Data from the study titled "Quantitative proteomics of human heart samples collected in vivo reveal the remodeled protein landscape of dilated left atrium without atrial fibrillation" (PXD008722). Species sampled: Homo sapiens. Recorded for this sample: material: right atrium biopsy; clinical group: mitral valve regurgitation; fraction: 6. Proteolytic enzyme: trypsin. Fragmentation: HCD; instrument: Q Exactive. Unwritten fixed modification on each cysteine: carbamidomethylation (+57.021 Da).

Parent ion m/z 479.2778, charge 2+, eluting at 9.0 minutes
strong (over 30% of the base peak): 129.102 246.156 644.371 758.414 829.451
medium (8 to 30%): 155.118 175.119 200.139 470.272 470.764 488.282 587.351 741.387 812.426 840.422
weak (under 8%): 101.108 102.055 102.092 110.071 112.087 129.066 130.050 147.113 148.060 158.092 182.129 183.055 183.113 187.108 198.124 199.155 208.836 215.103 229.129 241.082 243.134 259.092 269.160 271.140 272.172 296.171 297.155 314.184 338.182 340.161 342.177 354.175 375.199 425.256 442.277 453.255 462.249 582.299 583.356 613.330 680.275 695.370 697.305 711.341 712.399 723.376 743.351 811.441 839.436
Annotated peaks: 175.12 = y1 +R; 246.16 = y2 +A; 375.20 = y3 +E; 488.28 = y4 +L; 587.35 = y5 +V; 644.37 = y6 +G; 758.41 = y7 +N; 829.45 = y8 +A; 200.14 = b2 +KA; 314.18 = b3 +N; 470.27 = b5 +GV; 583.36 = b6 +L; 712.40 = b7 +E; 158.09 = y1-NH3; 229.13 = y2-NH3; 741.39 = y7-NH3; 811.44 = y8-H2O; 812.43 = y8-NH3; 182.13 = b2-H2O; 183.11 = b2-NH3; 296.17 = b3-H2O; 297.16 = b3-NH3; 354.18 = b4-NH3; 695.37 = b7-NH3; 101.11 = a1; 442.28 = a5; 470.76 = p-NH3^2; 243.13 = internal LE; 271.14 = internal NGV; 342.18 = internal ANGV; 102.06 = immonium E; 112.09 = immonium R-NH3
Ranking: {"KANGVLEAR": "99%"}
PTMs: none
Molecular formula: C40H72N14O13
Matched intensity: 67%
Backbone bonds with an ion: 8 of 8
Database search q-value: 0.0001
Protein match: Choline transporter-like protein 2 (SLC44A2, Q8IWA5)